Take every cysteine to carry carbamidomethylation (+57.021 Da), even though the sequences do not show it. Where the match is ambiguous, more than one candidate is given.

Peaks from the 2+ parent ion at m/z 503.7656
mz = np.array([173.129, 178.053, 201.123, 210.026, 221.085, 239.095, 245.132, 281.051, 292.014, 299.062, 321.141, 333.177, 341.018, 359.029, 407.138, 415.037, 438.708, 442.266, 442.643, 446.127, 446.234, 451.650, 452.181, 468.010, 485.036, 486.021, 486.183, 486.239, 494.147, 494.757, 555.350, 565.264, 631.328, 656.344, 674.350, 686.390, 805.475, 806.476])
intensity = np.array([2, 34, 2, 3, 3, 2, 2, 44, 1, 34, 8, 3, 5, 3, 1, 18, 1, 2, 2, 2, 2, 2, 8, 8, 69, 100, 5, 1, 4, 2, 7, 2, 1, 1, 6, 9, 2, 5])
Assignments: 321.141 (y3 +TSN), 452.181 (y4 +M), 565.264 (y5 +I), 442.266 (b4), 555.350 (b5 +I), 686.390 (b6 +M), 494.757 (precursor-H2O 2+)
Sequence: NTIIIMTSN
Assignment confidence: 0.55
Precursor neutral mass: 1005.517 Da

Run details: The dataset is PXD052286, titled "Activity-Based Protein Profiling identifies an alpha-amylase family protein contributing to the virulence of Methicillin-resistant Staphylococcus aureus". In terms of species, the sample is from Staphylococcus aureus. Activity-based protein profiling was used to find active retaining glycosidases in methicillin-resistant Staphylococcus aureus as possible drug targets. Live USA300 JE2 cells were labelled with a cocktail of three biotinylated glycosidase probes or with DMSO vehicle, in three biological replicates, and the probe-bound proteins were enriched on streptavidin and identified by LC-MS/MS. Candidate enzymes were then tested by CRISPRi silencing for growth, biofilm formation and virulence. Proteolysis was carried out with trypsin. Mass spectrometer LTQ Orbitrap, fragmentation CID.